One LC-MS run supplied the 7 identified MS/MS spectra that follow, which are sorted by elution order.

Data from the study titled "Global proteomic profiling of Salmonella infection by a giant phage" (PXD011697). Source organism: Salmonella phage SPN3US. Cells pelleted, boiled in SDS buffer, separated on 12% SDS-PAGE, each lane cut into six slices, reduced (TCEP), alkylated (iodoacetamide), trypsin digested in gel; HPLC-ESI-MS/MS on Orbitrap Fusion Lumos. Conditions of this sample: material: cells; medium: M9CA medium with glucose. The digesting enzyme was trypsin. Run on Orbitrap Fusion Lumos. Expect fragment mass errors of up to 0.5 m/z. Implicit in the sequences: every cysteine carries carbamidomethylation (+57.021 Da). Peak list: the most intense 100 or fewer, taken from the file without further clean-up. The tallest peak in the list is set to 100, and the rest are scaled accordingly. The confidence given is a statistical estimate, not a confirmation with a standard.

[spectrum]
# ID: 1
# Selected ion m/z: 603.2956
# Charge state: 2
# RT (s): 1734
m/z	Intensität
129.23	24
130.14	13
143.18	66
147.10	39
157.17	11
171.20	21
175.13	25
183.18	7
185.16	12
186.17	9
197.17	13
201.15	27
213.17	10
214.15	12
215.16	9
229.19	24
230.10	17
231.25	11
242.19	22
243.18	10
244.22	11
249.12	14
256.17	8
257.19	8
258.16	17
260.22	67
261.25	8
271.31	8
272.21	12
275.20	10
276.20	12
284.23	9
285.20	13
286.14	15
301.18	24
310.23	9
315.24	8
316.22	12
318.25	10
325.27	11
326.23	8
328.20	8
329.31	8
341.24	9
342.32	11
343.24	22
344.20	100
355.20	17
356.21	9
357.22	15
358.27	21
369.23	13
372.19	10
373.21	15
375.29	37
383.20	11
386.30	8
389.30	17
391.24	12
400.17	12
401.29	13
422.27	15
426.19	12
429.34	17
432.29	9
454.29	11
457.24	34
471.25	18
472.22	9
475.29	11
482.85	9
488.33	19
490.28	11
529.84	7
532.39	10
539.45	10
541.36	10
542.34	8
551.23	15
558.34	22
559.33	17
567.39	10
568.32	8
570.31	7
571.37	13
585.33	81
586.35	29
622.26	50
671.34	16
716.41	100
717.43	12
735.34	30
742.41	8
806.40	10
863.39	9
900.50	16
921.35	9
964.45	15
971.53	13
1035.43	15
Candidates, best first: {"AVDNAIAEM[Oxidation]QK": "99%"}
Mods: oxidation on M9
Bonds covered: 9 of 10
Ion assignments: 147.10 y1+ +K, 275.20 y2+ +Q, 422.27 y3+ +M[Oxidation], 551.23 y4+ +E, 622.26 y5+ +A, 735.34 y6+ +I, 806.40 y7+ +A, 1035.43 y9+ +DN, 171.20 b2+ +AV, 286.14 b3+ +D, 400.17 b4+ +N, 471.25 b5+ +A, 257.19 y2-H2O+, 383.20 b4-NH3+, 143.18 a2+, 372.19 a4+, 258.16 a3+ or y2-NH3+

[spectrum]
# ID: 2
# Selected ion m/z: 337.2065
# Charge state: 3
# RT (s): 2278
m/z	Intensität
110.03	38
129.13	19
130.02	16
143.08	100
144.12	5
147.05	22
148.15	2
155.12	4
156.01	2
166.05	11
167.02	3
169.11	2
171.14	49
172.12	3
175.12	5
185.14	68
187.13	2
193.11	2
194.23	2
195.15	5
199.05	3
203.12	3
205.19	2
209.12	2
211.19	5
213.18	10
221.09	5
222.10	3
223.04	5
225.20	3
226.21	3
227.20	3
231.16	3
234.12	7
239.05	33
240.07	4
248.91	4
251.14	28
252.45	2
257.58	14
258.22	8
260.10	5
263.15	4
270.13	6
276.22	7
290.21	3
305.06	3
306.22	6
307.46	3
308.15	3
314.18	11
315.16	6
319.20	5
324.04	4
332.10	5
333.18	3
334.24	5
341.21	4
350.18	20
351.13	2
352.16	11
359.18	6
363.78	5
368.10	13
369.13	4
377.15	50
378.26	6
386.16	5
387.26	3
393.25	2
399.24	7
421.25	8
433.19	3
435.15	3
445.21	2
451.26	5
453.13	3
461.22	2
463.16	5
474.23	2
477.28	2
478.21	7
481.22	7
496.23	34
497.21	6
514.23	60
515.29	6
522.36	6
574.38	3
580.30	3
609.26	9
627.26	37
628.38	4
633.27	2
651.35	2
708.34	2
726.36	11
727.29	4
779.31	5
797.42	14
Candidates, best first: {"IVAVIHTEK": "99%"}
Mods: none
Bonds covered: 7 of 8
Ion assignments: 147.05 y1+ +K, 377.15 y3+ +TE, 514.23 y4+ +H, 257.58 y4++, 627.26 y5+ +I, 314.18 y5++, 726.36 y6+ +V, 797.42 y7+ +A, 213.18 b2+ +IV, 496.23 b5+ +AVI, 633.27 b6+ +H, 368.10 b7++ +T, 129.13 y1-H2O+, 609.26 y5-H2O+, 185.14 a2+, 110.03 immonium H, 378.26 y3+ 13C, 515.29 y4+ 13C, 628.38 y5+ 13C, 727.29 y6+ 13C

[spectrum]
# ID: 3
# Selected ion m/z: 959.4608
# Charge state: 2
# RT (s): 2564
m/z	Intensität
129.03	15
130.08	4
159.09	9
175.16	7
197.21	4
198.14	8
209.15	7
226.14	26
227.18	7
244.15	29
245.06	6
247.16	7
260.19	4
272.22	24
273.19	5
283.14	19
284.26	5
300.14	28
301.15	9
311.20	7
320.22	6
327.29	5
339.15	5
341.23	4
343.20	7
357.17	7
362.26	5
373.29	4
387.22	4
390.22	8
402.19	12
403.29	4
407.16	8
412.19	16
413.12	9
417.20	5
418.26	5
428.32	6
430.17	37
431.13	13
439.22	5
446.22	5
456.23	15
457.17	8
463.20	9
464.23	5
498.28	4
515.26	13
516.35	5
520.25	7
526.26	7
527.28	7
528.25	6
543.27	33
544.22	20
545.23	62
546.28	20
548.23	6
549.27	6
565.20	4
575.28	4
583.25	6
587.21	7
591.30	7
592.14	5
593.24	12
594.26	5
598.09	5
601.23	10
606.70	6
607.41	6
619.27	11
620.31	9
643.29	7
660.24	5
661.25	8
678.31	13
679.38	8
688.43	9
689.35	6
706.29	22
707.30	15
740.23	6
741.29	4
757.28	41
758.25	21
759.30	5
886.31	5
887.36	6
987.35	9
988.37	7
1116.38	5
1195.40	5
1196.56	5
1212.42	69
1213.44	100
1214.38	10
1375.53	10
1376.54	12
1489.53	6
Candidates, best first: {"DKWLYPQTEPDQQNR": "99%"}
Mods: none
Bonds covered: 11 of 14
Ion assignments: 175.16 y1+ +R, 417.20 y3+ +QN, 545.23 y4+ +Q, 660.24 y5+ +D, 757.28 y6+ +P, 886.31 y7+ +E, 987.35 y8+ +T, 1212.42 y10+ +PQ, 606.70 y10++, 1375.53 y11+ +Y, 244.15 b2+ +DK, 430.17 b3+ +W, 543.27 b4+ +L, 706.29 b5+ +Y, 527.28 y4-H2O+, 643.29 y5-NH3+, 740.23 y6-NH3+, 1195.40 y10-NH3+, 226.14 b2-H2O+, 412.19 b3-H2O+, 526.26 b4-NH3+, 402.19 a3+, 515.26 a4+, 678.31 a5+, 688.43 y11++ or b5-H2O+, 159.09 immonium W, 431.13 b3+ 13C, 546.28 y4+ 13C, 741.29 y6-NH3+ 13C, 758.25 y6+ 13C, 1196.56 y10-NH3+ 13C

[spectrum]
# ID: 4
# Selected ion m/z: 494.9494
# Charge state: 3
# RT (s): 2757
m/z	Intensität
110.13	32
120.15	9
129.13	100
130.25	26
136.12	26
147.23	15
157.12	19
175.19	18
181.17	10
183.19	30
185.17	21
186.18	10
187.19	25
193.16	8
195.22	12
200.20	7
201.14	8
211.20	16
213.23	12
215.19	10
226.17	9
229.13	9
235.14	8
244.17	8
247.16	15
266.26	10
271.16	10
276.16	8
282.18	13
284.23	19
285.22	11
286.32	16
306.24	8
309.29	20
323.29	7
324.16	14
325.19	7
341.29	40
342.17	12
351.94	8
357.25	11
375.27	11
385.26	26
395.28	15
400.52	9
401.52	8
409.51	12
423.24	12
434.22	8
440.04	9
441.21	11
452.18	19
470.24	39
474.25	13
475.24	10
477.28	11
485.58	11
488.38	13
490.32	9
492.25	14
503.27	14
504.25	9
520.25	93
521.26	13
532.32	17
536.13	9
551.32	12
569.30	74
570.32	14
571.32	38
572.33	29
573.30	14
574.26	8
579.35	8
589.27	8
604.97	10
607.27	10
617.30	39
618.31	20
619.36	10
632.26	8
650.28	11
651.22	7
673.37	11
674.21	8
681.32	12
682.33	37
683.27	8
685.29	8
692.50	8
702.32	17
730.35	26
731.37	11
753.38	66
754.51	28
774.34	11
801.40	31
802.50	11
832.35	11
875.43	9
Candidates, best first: {"KVEYPIAIVEGHK": "99%"}
Mods: none
Bonds covered: 9 of 12
Ion assignments: 147.23 y1+ +K, 284.23 y2+ +H, 341.29 y3+ +G, 470.24 y4+ +E, 569.30 y5+ +V, 682.33 y6+ +I, 753.38 y7+ +A, 434.22 y8++ +I, 520.25 b4+, 617.30 b5+ +P, 309.29 b5++, 730.35 b6+ +I, 801.40 b7+ +A, 129.13 y1-H2O+, 323.29 y3-H2O+, 324.16 y3-NH3+, 503.27 b4-NH3+, 200.20 a2+, 589.27 a5+, 452.18 y4-H2O+ or y12+++, 110.13 immonium H, 136.12 immonium Y, 521.26 b4+ 13C, 570.32 y5+ 13C, 618.31 b5+ 13C, 683.27 y6+ 13C, 731.37 b6+ 13C, 754.51 y7+ 13C, 802.50 b7+ 13C

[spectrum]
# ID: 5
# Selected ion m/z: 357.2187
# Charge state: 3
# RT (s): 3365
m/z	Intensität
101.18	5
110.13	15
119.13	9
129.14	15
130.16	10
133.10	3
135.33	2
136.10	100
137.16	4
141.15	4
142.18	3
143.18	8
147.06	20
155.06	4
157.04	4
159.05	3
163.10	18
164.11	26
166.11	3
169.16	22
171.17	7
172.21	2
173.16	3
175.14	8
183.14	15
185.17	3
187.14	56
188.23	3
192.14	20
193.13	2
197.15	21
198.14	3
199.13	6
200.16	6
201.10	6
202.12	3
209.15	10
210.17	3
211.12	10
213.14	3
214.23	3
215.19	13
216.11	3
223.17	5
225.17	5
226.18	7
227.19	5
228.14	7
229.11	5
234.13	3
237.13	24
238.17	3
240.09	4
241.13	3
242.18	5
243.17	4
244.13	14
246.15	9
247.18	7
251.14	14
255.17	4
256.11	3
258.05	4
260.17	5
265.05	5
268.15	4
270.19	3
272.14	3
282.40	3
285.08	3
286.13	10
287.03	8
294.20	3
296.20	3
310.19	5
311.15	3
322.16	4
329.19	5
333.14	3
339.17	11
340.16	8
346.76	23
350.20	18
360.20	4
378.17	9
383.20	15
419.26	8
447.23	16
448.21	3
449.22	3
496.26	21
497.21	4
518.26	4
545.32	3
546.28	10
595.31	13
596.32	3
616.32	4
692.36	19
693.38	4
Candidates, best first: {"YTIPVLHVK": "99%"}
Mods: none
Bonds covered: 7 of 8
Ion assignments: 147.06 y1+ +K, 246.15 y2+ +V, 383.20 y3+ +H, 192.14 y3++, 496.26 y4+ +L, 595.31 y5+ +V, 692.36 y6+ +P, 346.76 y6++, 265.05 b2+ +YT, 378.17 b3+ +I, 237.13 a2+, 350.20 a3+, 110.13 immonium H, 136.10 immonium Y, 497.21 y4+ 13C, 596.32 y5+ 13C, 693.38 y6+ 13C

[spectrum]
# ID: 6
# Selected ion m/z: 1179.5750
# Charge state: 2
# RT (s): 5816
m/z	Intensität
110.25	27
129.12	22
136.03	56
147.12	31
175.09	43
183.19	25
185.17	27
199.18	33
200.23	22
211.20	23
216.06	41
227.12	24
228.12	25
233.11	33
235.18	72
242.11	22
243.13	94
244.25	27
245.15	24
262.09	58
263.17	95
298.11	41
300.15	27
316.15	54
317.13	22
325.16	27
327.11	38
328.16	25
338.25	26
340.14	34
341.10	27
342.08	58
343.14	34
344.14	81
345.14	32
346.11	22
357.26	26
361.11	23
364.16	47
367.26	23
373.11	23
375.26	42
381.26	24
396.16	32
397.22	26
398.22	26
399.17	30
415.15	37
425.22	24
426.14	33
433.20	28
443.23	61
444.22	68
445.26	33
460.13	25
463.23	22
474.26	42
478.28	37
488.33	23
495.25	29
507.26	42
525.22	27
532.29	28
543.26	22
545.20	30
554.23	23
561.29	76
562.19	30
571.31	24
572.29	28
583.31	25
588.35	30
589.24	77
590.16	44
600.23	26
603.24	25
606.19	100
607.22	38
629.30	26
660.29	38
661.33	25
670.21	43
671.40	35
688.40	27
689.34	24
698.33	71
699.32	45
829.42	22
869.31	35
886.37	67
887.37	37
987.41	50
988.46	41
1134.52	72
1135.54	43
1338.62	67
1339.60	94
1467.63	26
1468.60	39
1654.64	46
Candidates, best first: {"VYTNQVWEGFFTGMHSVISR": "99%"}
Mods: none
Bonds covered: 16 of 19
Ion assignments: 175.09 y1+ +R, 262.09 y2+ +S, 375.26 y3+ +I, 474.26 y4+ +V, 561.29 y5+ +S, 698.33 y6+ +H, 829.42 y7+ +M, 886.37 y8+ +G, 987.41 y9+ +T, 1134.52 y10+ +F, 1338.62 y12+ +GF, 1467.63 y13+ +E, 263.17 b2+ +VY, 364.16 b3+ +T, 478.28 b4+ +N, 606.19 b5+ +Q, 357.26 y3-H2O+, 543.26 y5-H2O+, 460.13 b4-H2O+, 589.24 b5-NH3+, 688.40 b6-NH3+, 235.18 a2+, 136.03 immonium Y, 562.19 y5+ 13C, 607.22 b5+ 13C, 887.37 y8+ 13C, 1135.54 y10+ 13C

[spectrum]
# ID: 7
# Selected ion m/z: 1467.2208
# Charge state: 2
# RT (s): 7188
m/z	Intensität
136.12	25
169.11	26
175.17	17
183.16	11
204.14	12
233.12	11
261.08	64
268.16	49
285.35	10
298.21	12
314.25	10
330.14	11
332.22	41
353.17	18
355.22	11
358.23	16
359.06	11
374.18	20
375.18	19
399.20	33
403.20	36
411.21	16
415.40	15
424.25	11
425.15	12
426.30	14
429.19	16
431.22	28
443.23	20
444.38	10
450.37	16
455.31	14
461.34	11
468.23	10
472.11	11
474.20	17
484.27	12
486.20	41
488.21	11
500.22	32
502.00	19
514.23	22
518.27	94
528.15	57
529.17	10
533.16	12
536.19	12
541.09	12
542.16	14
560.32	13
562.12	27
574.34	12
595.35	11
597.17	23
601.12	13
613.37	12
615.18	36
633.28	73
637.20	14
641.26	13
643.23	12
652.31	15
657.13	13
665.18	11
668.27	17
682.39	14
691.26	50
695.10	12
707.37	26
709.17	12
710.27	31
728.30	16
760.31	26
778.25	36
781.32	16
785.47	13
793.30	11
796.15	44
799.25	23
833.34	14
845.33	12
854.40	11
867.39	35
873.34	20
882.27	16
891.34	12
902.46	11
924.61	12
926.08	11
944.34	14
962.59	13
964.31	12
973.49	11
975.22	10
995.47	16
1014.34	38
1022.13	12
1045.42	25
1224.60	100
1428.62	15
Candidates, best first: {"YPAVMESIATLEAEGFPIFAYDGSLGGK": "99%"}
Mods: none
Bonds covered: 16 of 27
Ion assignments: 204.14 y2+ +GK, 374.18 y4+ +LG, 461.34 y5+ +S, 518.27 y6+ +G, 633.28 y7+ +D, 796.15 y8+ +Y, 867.39 y9+ +A, 1014.34 y10+ +F, 1224.60 y12+ +PI, 1428.62 y14+ +GF, 1022.13 y20++, 332.22 b3+ +YPA, 431.22 b4+ +V, 562.12 b5+ +M, 691.26 b6+ +E, 778.25 b7+ +S, 891.34 b8+ +I, 443.23 y5-H2O+, 500.22 y6-H2O+, 760.31 b7-H2O+, 873.34 b8-H2O+, 944.34 b9-H2O+, 1045.42 b10-H2O+, 233.12 a2+, 403.20 a4+, 261.08 y3+ or b2+